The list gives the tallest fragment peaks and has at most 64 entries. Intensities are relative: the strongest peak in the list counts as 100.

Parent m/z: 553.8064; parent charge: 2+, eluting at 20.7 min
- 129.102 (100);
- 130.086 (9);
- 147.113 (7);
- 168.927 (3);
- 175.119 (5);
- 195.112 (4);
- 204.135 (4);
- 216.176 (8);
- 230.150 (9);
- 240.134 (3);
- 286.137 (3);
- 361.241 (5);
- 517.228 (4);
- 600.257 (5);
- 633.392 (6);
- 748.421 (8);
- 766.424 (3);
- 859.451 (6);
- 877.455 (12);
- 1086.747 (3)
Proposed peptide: TKEDGSKTLK (confidence 0.99)
Calculated mass: 1105.5979 Da | Precursor mass error: +0.3 ppm | Bonds covered: 5 of 9 | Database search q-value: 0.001 | Observed mass: 1105.598 Da
Peak identities:
129.102,y1-H2O+
130.086,y1-NH3+
147.113,y1+
230.150,b2+
361.241,y3+
600.257,b6-H2O+
633.392,y6+
748.421,y7+
859.451,y8-H2O+
877.455,y8+

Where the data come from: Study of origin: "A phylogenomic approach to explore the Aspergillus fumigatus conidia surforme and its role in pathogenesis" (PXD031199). Conditions of this sample: material: conidial surface peptides (trypsin shaving); medium: potato dextrose agar. Protease used: trypsin. The mass spectrometer used for acquisition was Q Exactive HF.